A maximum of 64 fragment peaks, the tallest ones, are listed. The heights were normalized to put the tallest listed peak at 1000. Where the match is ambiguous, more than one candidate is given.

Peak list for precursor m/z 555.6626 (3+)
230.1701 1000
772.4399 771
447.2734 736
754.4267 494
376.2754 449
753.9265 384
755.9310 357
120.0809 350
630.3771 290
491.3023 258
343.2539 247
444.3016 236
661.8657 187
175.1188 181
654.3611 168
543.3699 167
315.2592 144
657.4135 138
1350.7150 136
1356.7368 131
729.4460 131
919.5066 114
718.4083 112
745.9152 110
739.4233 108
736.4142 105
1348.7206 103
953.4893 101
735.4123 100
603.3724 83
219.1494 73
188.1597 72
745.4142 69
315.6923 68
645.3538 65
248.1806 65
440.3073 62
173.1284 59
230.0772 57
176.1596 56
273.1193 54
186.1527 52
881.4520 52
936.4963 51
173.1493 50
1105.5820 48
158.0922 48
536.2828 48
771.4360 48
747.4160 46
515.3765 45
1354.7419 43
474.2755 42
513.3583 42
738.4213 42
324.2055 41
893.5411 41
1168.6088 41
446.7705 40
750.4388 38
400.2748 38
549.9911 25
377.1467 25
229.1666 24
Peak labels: [(376.2754, "y1 +K[TMT6plex]"), (491.3023, "y2 +D"), (324.2055, "y3^2 +R"), (893.5411, "y5 +FV"), (447.2734, "y5^2"), (661.8657, "y9^2"), (343.2539, "b1 +[TMT6plex]-L"), (444.3016, "b2 +T"), (543.3699, "b3 +V"), (657.4135, "b4 +N"), (772.4399, "b5 +D"), (919.5066, "b6 +F"), (645.3538, "b9^2 +VRD"), (474.2755, "y2-NH3"), (630.3771, "y3-NH3"), (315.6923, "y3-NH3^2"), (729.4460, "y4-NH3"), (1105.5820, "y7-NH3"), (754.4267, "b5-H2O"), (315.2592, "a1"), (515.3765, "a3"), (549.9911, "precursor-NH3^3"), (230.0772, "int(ND)"), (377.1467, "int(NDF)"), (120.0809, "imm F"), (230.1701, "cleaved tag")]
Candidates:
* [TMT6plex]-LTVNDFVRDK[TMT6plex], probability 99%
PTMs: a TMT 6/10/11-plex tag on the N-terminus and a TMT 6/10/11-plex tag on K10; Chemical formula: C69[13C]8H127N17[15N]2O21; Calculated monoisotopic mass: 1663.9663 Da; Matched intensity: 65%; Precursor neutral mass: 1663.966 Da; Residues the ladder does not order: none

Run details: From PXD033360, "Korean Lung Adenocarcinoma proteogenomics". Derived from Homo sapiens. Sample details: material: lung tissue; clinical group: never-smoker lung adenocarcinoma without EGFR or ALK alteration; extract: tryptic peptides, high-pH reversed-phase fraction, global proteome; fraction: 13. enzyme=trypsin. Acquired on Q Exactive with HCD.